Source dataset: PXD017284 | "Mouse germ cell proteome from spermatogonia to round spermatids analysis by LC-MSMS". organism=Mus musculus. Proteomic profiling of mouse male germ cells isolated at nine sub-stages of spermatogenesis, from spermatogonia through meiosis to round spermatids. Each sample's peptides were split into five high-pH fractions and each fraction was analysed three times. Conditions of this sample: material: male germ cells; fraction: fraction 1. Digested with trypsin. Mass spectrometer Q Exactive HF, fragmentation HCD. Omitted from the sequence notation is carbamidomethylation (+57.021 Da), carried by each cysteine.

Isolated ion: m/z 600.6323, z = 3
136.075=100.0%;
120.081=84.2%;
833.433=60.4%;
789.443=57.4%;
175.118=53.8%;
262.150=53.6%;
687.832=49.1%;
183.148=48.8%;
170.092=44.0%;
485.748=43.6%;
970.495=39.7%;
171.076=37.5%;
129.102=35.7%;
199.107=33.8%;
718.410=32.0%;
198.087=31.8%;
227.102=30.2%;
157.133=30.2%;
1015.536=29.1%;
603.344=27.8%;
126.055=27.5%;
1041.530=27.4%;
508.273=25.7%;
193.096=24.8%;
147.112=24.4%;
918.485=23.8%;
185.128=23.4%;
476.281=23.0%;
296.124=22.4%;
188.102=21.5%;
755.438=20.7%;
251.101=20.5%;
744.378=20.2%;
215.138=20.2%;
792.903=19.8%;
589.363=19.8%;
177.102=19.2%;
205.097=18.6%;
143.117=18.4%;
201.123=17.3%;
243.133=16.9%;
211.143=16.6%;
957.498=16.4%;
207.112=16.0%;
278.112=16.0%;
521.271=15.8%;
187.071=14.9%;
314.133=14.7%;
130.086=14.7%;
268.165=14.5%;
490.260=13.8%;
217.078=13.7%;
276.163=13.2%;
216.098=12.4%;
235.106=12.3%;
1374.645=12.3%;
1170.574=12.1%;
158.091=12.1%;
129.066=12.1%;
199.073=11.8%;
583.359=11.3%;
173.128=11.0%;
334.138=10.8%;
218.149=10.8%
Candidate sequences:
  QSPLGFEAHDEITVTR (confident, 99%)
Modifications: none
Theoretical neutral mass: 1798.8850 Da
Cleavages seen: 12 of 15
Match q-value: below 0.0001
Protein's organism: Mus musculus
Stretches of unproven order: Q1-S2, G5-F6, T13-V14
Fragment matches: y1 = 175.12 | y2 = 276.16 | y4 = 476.28 | y5 = 589.36 | y6 = 718.41 | y7 = 833.43 | y8 = 970.50 | y8²⁺ = 485.75 | y9 = 1041.53 | y9²⁺ = 521.27 | y10 = 1170.57 | y12 = 1374.65 | y12²⁺ = 687.83 | y13²⁺ = 744.38 | y14²⁺ = 792.90 | b2 = 216.10 | y1-NH3 = 158.09 | b2-H2O = 198.09 | b2-NH3 = 199.07 | b3-NH3 = 296.12 | a2 = 188.10 | internal-PLG = 268.17 | internal-GFE = 334.14 | imm(F) = 120.08